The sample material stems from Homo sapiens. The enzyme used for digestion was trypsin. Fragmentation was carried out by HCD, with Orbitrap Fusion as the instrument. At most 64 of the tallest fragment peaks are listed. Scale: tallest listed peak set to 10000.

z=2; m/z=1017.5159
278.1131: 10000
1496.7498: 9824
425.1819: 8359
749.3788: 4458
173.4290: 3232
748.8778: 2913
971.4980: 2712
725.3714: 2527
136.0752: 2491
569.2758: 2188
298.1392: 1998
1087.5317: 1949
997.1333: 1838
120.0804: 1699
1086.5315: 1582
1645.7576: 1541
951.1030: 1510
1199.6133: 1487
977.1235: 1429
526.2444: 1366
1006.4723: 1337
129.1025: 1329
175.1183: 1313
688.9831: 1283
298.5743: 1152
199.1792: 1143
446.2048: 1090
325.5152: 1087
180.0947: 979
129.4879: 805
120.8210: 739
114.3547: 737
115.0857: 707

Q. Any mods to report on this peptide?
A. No, none.

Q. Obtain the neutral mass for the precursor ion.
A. 2033.017 Da, i.e. (m/z − 1.00728) × 2.

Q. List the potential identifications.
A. YNFLPEALDFVGVHQER (prob. 0.90)

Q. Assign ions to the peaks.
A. b2 (278.1131); y13 (1496.7498); b3 (425.1819); y13(2+) isotope (749.3788); y13(2+) (748.8778); y8 (971.4980); y6 (725.3714); immonium Y (136.0752); y4 (569.2758); internal PEA (298.1392); y9 isotope (1087.5317); immonium F (120.0804); y9 (1086.5315); y10 (1199.6133); y1 (175.1183)

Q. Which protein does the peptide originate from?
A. Nucleoporin NUP188 (NUP188, Q5SRE5), residues 1413 to 1429.

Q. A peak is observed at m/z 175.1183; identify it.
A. The identity of the m/z 175.1183 peak is y1: the last residue (R), charge 1+.

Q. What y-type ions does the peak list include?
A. y1, y4, y6, y8, y9, y10 and y13.

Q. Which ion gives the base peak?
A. m/z 278.1131 represents b2, namely the first 2 residues (YN), charge 1+.